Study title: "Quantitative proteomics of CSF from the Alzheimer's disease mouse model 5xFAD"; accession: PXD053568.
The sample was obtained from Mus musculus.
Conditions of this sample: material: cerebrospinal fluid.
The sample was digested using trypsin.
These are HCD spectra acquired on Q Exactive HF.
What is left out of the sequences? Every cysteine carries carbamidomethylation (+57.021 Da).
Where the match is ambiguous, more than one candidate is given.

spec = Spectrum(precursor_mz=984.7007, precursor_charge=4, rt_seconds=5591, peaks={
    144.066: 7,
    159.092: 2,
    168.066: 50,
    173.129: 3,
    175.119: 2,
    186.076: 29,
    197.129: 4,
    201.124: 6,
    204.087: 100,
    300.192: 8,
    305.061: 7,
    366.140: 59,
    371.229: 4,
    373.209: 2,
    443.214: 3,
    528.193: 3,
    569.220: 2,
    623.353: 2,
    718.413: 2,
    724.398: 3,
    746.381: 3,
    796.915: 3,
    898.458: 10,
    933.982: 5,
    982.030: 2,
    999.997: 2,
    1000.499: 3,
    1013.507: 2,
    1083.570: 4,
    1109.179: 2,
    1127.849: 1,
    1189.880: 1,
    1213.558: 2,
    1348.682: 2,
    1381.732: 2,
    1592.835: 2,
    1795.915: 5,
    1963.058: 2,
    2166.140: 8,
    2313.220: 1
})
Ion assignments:
ion	m/z
y(1) +R	175.119
y(5)	623.353
y(6) +T	724.398
y(15)	1592.835
y(15)++	796.915
b(2) +TV	201.124
b(3) +V	300.192
b(4) +A	371.229
a(2)	173.129
HexNAc fragment oxonium	144.066
HexNAc-2H2O oxonium	168.066
HexNAc-H2O oxonium	186.076
HexNAc oxonium	204.087
HexHexNAc oxonium	366.140
Hex2HexNAc oxonium	528.193
Y0++	982.030
Y1++	1083.570
Y0	1963.058
Y1	2166.140
Sequences that fit:
#1 TVVAPSTEGGLN[+1971.7189]LTSTFLR as its M+1 isotope: very likely, 90%
PTMs: an N-glycan of composition HexNAc5Hex5Fuc1 on N12
Elemental formula: C162H268N28O83
Theoretical neutral mass: 3933.7611 Da
Matched intensity: 83%
Order taken from the database: T1-V2, P5-L13, S15-L18